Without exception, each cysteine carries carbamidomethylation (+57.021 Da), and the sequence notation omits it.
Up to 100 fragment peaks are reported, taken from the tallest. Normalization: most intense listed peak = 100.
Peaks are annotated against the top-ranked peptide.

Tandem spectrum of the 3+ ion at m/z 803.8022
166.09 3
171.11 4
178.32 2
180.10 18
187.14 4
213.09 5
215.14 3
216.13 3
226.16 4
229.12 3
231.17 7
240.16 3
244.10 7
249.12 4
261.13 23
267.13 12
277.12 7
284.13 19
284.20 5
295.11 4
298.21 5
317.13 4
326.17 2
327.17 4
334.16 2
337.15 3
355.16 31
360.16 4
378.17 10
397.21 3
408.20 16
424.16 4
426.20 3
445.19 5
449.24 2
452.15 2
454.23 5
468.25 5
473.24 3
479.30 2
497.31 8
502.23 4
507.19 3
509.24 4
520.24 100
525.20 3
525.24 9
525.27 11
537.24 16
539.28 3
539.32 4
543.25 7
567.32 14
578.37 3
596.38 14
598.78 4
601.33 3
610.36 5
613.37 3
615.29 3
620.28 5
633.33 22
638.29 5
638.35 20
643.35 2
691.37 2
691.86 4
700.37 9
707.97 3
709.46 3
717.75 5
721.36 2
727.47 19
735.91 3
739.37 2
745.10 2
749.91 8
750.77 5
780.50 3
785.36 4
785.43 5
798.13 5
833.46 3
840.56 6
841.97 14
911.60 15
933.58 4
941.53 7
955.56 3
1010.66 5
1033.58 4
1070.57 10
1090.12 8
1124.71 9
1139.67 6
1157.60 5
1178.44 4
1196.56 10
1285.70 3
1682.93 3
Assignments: 231.17 -> y2 +VL, 727.47 -> y7, 840.56 -> y8 +L, 911.60 -> y9 +A, 1010.66 -> y10 +V, 1124.71 -> y11 +N, 933.58 -> y18++, 317.13 -> b3 +MGQ, 445.19 -> b4 +Q, 615.29 -> b6 +VA, 941.53 -> b9 +KVV, 1070.57 -> b10 +E, 1157.60 -> b11 +S, 1285.70 -> b12 +K, 643.35 -> b12++, 700.37 -> b13++ +N, 749.91 -> b14++ +V, 785.43 -> b15++ +A, 1682.93 -> b16 +L, 841.97 -> b16++, 1033.58 -> b20++, 1090.12 -> b21++ +I, 709.46 -> y7-H2O, 691.37 -> b13-H2O++, 691.86 -> b13-NH3++, 833.46 -> b16-NH3++, 798.13 -> p-NH3+++, 284.20 -> internal VAL, 497.31 -> internal PKGTI, 596.38 -> internal PKGTIV
Putative peptide: MGQQVAKVVESKNVALPKGTIVL
Confidence: 99%
Not ruled out: none in contention
Molecular formula: C107H189N29O31S | Monoisotopic mass: 2408.3825 Da | Precursor error: +0.9 ppm | Matched intensity: 27% | From protein: Prostaglandin reductase 1 (PTGR1, Q14914) | Protein's organism: Homo sapiens | Cleavage: one end was not made by the enzyme | Order not fixed by the main ion series: M1-Q3, K7-V9, P17-T20, V22-L23

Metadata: Species: Homo sapiens. Sample details: method: Orbitrap Fusion Lumos, chymotrypsin digest, EThcD. Protease: chymotrypsin. Fragmented using HCD.